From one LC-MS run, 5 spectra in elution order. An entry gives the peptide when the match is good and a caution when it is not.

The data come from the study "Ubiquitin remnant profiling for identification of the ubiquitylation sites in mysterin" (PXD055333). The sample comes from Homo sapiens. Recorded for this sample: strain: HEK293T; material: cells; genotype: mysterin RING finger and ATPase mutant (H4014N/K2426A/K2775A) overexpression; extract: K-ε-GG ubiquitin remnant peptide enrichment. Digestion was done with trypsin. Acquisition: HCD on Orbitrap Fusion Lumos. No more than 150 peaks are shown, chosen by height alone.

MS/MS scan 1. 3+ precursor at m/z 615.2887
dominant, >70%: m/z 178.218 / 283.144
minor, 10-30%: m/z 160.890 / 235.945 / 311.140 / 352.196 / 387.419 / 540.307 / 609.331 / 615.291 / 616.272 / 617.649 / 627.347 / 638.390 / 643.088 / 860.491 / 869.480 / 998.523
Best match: FYEDYQEK(gg)SGLHTL - 0.90
Elemental formula: C83H118N20O28; Monoisotopic mass: 1842.8424 Da; Mass error: +1.0 ppm; Organism: Homo sapiens
Peak assignments:
m/z 540.307: y5
m/z 627.347: y6
m/z 869.480: y7
m/z 998.523: y8
m/z 311.140: b2
m/z 352.196: y3-H2O
m/z 609.331: y6-H2O
m/z 283.144: a2

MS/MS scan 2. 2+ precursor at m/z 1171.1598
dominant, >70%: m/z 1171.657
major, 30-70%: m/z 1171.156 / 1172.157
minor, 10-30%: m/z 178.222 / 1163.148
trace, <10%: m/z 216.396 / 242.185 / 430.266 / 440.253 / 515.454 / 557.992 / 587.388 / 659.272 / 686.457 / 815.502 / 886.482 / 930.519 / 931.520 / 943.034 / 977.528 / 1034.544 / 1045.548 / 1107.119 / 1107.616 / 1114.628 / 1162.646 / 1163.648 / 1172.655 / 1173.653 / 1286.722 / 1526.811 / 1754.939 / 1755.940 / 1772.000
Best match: GLTSVINQK(gg)LKDDEVAQLKK - 0.70; alternatively GLTSVINQKLK(gg)DDEVAQLKK - 0.20
Same sequence; the site is what is uncertain.
Organism: Homo sapiens
Peak assignments under the best match:
m/z 587.388: y5
m/z 686.457: y6
m/z 815.502: y7
m/z 930.519: y8
m/z 1045.548: y9
m/z 1286.722: y11
m/z 1526.811: b13
m/z 1754.939: b15
m/z 977.528: b17++
m/z 440.253: b5-H2O
m/z 1162.646: prec-NH3++
m/z 1171.156: prec++
m/z 242.185: int LK
m/z 931.520: y8 isotope
m/z 1163.148: prec-NH3++ isotope
m/z 1163.648: prec-NH3++ 2nd isotope
m/z 1171.657: prec++ isotope
m/z 1172.157: prec++ 2nd isotope
m/z 1172.655: prec++ 3rd isotope
m/z 1755.940: b15 isotope

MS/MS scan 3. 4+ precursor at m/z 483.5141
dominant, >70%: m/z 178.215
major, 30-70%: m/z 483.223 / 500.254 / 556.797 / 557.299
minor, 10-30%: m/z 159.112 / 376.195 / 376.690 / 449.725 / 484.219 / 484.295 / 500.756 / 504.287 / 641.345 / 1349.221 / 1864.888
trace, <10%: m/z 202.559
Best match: TTLLNYILTEQHSK(gg)R - 0.90
Elemental formula: C84H139N25O27; Monoisotopic mass: 1930.0272 Da; Mass error: +0.0 ppm
Peak assignments:
m/z 504.287: y3
m/z 641.345: y4
m/z 449.725: y6++
m/z 500.254: y7++
m/z 556.797: y8++
m/z 376.195: y5-H2O++
m/z 376.690: y5-NH3++
m/z 500.756: y7++ isotope
m/z 557.299: y8++ isotope

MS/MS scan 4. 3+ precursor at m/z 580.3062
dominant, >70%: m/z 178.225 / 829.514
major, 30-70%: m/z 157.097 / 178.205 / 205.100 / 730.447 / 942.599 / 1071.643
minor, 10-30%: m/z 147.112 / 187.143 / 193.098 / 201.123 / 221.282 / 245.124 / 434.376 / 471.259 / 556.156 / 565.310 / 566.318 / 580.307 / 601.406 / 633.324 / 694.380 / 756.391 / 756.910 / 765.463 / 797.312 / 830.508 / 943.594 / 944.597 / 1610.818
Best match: TMGYSQEIVEK(gg)VIK - 0.85
Elemental formula: C76H127N19O25S; Monoisotopic mass: 1737.8971 Da; Mass error: -0.2 ppm; Organism: Homo sapiens
Peak assignments:
m/z 147.112: y1
m/z 601.406: y4
m/z 730.447: y5
m/z 829.514: y6
m/z 942.599: y7
m/z 1071.643: y8
m/z 797.312: b7
m/z 205.100: a2
m/z 580.307: prec+++
m/z 471.259: int VEK(gg)
m/z 943.594: y7 isotope

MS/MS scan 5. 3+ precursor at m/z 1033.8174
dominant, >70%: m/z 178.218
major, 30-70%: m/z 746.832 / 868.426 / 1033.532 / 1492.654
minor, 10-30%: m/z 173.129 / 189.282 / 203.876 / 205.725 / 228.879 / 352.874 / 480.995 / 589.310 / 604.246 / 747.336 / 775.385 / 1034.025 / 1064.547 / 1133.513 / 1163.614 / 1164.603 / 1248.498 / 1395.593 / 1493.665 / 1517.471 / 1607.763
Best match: SFIK(gg)DYPVVSIEDPFDQDDWGAWQK - 0.90
Elemental formula: C143H199N33O45; Monoisotopic mass: 3098.4298 Da; Mass error: +0.2 ppm; Organism: Homo sapiens
Peak assignments:
m/z 589.310: y5
m/z 775.385: y6
m/z 1133.513: y9
m/z 1395.593: y11
m/z 1492.654: y12
m/z 746.832: y12++
m/z 868.426: b6
m/z 1064.547: b8
m/z 1163.614: b9
m/z 747.336: y12++ isotope
m/z 1493.665: y12 isotope